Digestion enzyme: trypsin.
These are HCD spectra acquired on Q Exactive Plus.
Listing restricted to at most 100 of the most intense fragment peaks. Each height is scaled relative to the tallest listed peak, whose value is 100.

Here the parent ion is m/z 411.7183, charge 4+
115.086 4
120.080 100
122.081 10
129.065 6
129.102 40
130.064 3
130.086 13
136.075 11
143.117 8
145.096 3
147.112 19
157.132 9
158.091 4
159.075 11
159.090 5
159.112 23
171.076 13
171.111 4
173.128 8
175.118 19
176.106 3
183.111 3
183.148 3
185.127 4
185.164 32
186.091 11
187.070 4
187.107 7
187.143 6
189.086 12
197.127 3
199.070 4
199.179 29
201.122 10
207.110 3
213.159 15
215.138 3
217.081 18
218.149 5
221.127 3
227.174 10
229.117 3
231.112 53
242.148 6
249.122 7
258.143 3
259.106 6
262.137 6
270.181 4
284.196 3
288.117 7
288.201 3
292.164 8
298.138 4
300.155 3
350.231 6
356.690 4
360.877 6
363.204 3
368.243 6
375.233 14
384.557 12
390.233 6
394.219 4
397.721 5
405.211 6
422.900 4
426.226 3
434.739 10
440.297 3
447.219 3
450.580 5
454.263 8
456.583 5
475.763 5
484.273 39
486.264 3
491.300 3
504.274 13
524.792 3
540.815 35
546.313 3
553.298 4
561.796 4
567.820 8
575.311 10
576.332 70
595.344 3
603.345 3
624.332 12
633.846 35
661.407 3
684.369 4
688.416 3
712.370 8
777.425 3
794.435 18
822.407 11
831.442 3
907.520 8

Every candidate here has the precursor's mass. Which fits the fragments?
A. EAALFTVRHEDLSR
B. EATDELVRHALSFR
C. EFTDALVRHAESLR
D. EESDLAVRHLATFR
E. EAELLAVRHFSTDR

Answer: C (EFTDALVRHAESLR). For the b and y ions, the match counts are 2 for A, 1 for B, 17 for C, 1 for D and 1 for E.

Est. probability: 0.99
Annotation: 120.080: imm. F, 576.332: y(10)^2, 484.273: y(8)^2, 633.846: y(11)^2, 540.815: y(9)^2, 185.164: internal LV-CO, 175.118: y(1), 217.081: internal TD, 213.159: internal LV, 375.233: y(3), 504.274: y(4), 384.557: y(10)^3, 189.086: internal TD-CO, 159.075: internal DA-CO, 575.311: y(5), 434.739: y(7)^2, 201.122: internal SL, 157.132: internal AL-CO, 712.370: y(6), 173.128: internal SL-CO, 567.820: y(10)-NH3^2, 249.122: a(2), 288.117: internal TDA, 259.106: b(2)-H2O, 360.877: y(9)^3, 456.583: y(12)^3, 475.763: y(8)-NH3^2, 422.900: y(11)^3, 185.127: internal AL, 199.070: internal TD-H2O, 356.690: y(6)^2, 158.091: y(1)-NH3, 187.070: internal DA, 684.369: y(12)^2, 183.111: internal SL-H2O, 288.201: y(2), 426.226: y(7)-NH3^2, 284.196: internal ALV, 300.155: internal DAL, 440.297: internal ALVR, 486.264: y(4)-H2O